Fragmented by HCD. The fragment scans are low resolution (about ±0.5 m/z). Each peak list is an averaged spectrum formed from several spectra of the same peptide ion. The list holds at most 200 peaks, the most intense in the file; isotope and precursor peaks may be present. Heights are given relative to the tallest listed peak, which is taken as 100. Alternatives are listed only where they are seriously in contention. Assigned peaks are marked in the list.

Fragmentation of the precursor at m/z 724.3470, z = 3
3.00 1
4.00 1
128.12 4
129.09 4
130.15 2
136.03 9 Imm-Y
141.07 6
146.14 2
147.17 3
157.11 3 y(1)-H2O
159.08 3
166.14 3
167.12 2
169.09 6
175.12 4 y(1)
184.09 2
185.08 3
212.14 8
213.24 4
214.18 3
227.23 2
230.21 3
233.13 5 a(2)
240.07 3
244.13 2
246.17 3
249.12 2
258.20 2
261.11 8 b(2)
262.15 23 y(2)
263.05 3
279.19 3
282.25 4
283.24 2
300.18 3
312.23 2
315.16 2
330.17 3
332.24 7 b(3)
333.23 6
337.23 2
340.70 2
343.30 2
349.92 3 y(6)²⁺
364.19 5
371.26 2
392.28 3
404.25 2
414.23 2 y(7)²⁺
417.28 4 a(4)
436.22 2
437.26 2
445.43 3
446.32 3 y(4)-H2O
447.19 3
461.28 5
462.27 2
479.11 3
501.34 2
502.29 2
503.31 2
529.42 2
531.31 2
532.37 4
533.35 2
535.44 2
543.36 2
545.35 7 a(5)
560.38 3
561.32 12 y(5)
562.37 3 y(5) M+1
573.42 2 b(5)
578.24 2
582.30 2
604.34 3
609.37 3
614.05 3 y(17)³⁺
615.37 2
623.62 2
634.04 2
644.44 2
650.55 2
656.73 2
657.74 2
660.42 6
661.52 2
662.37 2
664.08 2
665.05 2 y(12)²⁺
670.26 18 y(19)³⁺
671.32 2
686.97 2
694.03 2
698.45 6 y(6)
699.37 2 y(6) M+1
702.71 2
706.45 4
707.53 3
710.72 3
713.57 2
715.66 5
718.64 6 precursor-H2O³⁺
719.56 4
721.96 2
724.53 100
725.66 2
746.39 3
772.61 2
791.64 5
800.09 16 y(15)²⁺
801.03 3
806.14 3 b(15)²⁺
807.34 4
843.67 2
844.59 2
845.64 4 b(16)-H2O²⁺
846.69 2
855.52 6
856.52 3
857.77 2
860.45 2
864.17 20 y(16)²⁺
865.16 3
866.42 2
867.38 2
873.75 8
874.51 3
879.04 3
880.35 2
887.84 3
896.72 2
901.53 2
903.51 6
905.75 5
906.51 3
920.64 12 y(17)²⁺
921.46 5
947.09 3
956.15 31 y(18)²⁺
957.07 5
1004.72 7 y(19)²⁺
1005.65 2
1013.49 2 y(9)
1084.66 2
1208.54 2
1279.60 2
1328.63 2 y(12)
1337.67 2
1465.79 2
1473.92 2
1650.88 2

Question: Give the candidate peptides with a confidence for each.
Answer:
* YPALQGGRPFAGEEHPSDSR - firm, 99%